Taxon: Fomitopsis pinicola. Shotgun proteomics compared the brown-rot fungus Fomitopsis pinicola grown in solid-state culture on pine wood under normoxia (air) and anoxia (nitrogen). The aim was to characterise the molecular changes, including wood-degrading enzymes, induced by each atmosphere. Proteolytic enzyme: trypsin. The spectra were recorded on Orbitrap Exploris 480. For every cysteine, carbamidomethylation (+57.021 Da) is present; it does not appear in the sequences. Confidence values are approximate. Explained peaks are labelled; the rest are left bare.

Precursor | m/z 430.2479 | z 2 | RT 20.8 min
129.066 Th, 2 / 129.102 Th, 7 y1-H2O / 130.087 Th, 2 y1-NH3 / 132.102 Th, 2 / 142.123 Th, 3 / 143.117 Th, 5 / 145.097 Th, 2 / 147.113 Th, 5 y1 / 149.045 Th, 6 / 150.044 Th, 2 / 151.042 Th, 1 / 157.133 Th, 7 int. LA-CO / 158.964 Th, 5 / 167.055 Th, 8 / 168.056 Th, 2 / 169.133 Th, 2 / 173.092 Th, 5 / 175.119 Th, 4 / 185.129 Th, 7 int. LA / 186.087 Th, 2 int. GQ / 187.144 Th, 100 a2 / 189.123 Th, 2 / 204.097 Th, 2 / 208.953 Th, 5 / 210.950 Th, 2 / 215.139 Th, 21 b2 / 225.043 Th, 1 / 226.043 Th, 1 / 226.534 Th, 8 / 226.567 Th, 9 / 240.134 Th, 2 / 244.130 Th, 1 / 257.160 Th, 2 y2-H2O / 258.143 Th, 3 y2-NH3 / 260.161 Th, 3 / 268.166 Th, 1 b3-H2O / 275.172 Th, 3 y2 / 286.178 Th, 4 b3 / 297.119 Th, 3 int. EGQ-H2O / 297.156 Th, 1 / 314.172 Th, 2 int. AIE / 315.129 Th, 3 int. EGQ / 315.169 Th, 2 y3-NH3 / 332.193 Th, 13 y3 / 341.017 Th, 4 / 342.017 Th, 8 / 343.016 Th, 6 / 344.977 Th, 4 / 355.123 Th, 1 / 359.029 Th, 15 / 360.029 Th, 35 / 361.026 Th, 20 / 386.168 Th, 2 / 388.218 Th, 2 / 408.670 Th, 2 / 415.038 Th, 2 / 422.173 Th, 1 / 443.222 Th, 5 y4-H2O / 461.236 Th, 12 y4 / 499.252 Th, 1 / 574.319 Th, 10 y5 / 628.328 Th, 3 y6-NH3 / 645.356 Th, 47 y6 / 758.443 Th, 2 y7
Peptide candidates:
1) TLAIEGQK | firm
Modified residues: none | Chemical formula: C37H66N10O13 | Precursor mass error: +0.2 ppm | Matched intensity: 59% | Cleavages seen: 7 of 7 | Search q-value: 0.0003 | From protein: Ketoreductase domain-containing protein (FOMPIDRAFT_67625, S8G615)